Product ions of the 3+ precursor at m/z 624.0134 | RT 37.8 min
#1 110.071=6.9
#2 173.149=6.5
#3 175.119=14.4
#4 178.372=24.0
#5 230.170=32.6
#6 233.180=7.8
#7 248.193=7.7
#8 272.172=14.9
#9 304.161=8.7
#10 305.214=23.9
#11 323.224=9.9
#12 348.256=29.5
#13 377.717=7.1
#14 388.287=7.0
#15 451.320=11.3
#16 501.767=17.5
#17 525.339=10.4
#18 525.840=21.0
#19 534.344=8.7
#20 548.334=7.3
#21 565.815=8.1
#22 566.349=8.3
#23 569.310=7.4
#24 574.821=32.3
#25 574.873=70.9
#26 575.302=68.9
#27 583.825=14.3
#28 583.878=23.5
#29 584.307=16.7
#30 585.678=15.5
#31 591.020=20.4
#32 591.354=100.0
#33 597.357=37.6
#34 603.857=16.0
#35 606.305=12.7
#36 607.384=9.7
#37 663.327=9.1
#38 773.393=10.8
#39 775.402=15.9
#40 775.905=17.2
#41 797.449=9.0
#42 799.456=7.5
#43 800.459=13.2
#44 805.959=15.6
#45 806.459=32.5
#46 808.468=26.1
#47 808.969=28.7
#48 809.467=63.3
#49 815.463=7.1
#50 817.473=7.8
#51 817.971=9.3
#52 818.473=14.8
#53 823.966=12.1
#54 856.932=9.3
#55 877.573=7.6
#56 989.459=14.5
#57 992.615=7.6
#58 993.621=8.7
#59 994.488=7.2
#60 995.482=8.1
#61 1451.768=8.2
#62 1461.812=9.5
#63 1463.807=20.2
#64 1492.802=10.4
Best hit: [TMTpro]-EVLGDLEEFLVFR, probability 0.55
Fragment matches: 175.119 is y1+; 534.344 is y4+; 584.307 is y9++; 818.473 is b5+; 575.302 is y9-H2O++; 800.459 is b5-H2O+; 305.214 is tag ion

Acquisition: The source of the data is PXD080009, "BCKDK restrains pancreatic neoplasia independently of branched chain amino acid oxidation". Species: Mus musculus. Sample details: material: pancreas tissue; extract: phosphopeptide enrichment (Fe-NTA). Digested with trypsin. The mass spectrometer used was Orbitrap Fusion Lumos, with HCD as the fragmentation method.